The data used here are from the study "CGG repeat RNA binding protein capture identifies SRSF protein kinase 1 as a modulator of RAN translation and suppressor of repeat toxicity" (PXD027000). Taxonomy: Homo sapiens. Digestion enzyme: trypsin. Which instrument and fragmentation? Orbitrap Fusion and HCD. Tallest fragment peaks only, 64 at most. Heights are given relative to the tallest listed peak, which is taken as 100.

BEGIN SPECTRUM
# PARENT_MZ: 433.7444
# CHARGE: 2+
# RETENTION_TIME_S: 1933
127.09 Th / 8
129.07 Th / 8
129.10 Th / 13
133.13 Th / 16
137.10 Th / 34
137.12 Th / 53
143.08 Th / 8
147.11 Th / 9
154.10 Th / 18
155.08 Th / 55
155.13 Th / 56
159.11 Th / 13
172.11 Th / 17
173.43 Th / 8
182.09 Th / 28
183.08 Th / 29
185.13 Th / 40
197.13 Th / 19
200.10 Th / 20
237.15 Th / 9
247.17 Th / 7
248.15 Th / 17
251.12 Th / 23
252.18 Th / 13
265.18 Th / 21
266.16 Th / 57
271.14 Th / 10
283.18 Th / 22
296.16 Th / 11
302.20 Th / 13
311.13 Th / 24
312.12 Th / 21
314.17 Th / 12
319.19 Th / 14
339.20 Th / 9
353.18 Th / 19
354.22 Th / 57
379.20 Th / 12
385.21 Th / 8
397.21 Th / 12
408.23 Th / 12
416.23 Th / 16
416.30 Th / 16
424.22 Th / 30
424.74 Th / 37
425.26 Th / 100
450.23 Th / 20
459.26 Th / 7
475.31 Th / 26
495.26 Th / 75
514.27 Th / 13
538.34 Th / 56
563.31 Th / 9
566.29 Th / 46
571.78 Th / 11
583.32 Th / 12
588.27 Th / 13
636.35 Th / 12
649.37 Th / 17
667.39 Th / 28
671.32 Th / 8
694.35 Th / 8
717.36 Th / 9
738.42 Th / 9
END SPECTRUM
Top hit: QAELAAQK[+8.0142] - 0.99
Modified residues: a heavy SILAC label on K8 | Monoisotopic mass: 865.4749 Da | Precursor error: -0.7 ppm | Protein match: Arginine and glutamate-rich protein 1 (ARGLU1, Q9NWB6) | Residues: 181-188 | Species: Homo sapiens | Observed mass: 865.474 Da | Residues the ladder does not order: none
Explained peaks: 137.12: y1-H2O; 143.08: int. AA; 155.13: y1; 172.11: a2; 182.09: b2-H2O; 183.08: b2-NH3; 185.13: int. LA; 200.10: b2; 265.18: y2-H2O; 266.16: y2-NH3; 271.14: int. AAQ; 283.18: y2; 296.16: int. AEL-H2O; 311.13: b3-H2O; 312.12: b3-NH3; 314.17: int. AEL; 354.22: y3; 385.21: int. AELA; 408.23: y4-NH3; 424.22: b4-H2O; 424.74: parent-H2O(2+); 425.26: y4; 495.26: b5-H2O; 538.34: y5; 566.29: b6-H2O; 667.39: y6; 694.35: b7-H2O; 738.42: y7